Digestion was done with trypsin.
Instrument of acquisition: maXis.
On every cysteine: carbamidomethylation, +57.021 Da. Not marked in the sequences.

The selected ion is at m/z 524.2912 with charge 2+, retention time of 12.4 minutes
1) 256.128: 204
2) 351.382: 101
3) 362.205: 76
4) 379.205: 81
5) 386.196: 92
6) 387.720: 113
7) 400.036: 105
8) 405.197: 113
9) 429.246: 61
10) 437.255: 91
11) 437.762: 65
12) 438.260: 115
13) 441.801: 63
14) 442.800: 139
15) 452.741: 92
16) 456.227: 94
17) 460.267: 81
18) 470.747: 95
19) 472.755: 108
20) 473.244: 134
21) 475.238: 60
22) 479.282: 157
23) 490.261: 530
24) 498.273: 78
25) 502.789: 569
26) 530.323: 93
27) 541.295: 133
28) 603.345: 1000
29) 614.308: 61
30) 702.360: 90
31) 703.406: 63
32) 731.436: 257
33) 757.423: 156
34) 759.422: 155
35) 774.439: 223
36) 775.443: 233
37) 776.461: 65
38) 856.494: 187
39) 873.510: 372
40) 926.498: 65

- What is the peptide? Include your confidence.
  SSVK(carb)LQGASK - 90%

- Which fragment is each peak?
  * 362.205 = y4
* 490.261 = y5
* 603.345 = y6
* 774.439 = y7
* 387.720 = y7^2
* 873.510 = y8
* 437.255 = y8^2
* 473.244 = y5-17
* 757.423 = y7-17
* 379.205 = y7-17^2
* 856.494 = y8-17
* 256.128 = b3-18
* 541.295 = b5-17

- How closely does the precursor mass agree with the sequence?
  theoretical_mz=524.2933; error=-4.0 ppm.

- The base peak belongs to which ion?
  The peak at m/z 603.345 comes from y6, that is, the last 6 residues (LQGASK), charge 1+.